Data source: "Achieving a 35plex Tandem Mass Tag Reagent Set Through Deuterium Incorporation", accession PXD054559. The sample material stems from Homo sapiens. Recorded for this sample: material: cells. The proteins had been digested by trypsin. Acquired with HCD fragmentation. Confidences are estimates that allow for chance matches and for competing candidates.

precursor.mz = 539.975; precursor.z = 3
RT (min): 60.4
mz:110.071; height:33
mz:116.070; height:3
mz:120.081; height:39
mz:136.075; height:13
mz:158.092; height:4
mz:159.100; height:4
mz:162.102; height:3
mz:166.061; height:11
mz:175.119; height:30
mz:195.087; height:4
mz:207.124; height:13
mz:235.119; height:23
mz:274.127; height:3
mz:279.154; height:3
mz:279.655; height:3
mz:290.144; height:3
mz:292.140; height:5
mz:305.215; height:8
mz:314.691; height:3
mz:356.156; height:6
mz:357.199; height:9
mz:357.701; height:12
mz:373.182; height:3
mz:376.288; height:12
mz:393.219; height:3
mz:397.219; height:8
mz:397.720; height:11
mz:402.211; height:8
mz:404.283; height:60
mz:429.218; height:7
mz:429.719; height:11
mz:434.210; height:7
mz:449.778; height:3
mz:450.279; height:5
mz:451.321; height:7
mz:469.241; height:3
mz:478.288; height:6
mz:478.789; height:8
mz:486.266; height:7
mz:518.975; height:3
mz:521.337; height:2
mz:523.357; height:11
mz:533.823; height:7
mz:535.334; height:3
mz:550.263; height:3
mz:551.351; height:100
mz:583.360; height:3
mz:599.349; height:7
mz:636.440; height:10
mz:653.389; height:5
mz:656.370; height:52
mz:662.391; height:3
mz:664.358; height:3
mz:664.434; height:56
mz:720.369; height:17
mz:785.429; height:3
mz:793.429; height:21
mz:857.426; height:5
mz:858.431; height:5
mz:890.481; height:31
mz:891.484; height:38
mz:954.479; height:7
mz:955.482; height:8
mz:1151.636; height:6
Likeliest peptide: (+304.21)-VFIPHGLIM(+15.99)DR, 99%
Modified residues: a TMTpro tag on the N-terminus and oxidation on M9
Formula: C68[13C]7H121N17[15N]2O18S
Monoisotopic mass: 1616.9033 Da
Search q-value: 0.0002
Matched peaks: imm H (110.071) | imm F (120.081) | y1-NH3 (158.092) | y1 (175.119) | int HG (195.087) | int PH-CO (207.124) | int PH (235.119) | y2 (290.144) | int PHG (292.140) | whole tag (305.215) | y3-CH4SO (373.182) | a1 (376.288) | y7-CH4SO++ (397.219) | b1 (404.283) | y7++ (429.218) | b5++ (449.778) | b6++ (478.288) | y4-CH4SO (486.266) | a2 (523.357) | y4 (550.263) | b2 (551.351) | y5-CH4SO (599.349) | a3 (636.440) | y6-CH4SO (656.370) | b3 (664.434) | y6 (720.369) | y7-CH4SO (793.429) | y7 (857.426) | y7 iso1 (858.431) | y8-CH4SO (890.481) | y8 (954.479)